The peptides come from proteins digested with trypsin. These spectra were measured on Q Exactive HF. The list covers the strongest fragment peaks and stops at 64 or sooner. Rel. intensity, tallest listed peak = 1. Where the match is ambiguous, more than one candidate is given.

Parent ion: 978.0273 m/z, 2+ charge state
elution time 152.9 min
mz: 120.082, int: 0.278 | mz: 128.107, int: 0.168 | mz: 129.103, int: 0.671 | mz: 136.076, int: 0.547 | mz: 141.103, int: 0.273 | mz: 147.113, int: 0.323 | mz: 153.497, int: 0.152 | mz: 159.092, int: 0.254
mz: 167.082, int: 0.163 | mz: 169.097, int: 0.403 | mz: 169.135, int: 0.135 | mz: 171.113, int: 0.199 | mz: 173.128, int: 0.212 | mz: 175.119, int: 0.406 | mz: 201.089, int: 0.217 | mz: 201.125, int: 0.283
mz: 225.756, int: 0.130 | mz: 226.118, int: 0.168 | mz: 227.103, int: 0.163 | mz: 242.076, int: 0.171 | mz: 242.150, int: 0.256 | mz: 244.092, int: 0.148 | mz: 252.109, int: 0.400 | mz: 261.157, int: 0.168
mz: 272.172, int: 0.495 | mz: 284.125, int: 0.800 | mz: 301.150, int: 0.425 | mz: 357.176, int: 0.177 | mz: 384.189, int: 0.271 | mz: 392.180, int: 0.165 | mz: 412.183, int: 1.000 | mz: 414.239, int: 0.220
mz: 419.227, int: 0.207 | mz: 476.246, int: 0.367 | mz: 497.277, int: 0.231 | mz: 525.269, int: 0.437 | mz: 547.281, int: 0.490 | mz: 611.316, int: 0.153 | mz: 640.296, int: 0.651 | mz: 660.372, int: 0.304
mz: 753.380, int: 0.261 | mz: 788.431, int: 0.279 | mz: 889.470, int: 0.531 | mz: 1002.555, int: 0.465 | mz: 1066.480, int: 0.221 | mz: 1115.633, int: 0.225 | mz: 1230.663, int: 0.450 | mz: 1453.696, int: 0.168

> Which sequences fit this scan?
VTPADQIDIITGALAGSANK, confident, 99%

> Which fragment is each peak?
147.113 → y1
261.157 → y2
419.227 → y4
476.246 → y5
547.281 → y6
660.372 → y7
788.431 → y9
889.470 → y10
1002.555 → y11
1115.633 → y12
1230.663 → y13
201.125 → b2
129.103 → y1-H2O
173.128 → a2
242.150 → int(GAL)
284.125 → int(PAD)
357.176 → int(DQI)
412.183 → int(PADQ)
525.269 → int(PADQI)
640.296 → int(PADQID)

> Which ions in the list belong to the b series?
b2.

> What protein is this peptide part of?
Acetylglutamate kinase (argB, B4F1G7, Proteus mirabilis), residues 66 to 85.

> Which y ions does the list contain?
y1, y2, y4, y5, y6, y7, y9, y10, y11, y12 and y13.

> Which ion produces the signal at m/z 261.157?
Peak at m/z 261.157, assigned y2: the last 2 residues (NK), charge 1+.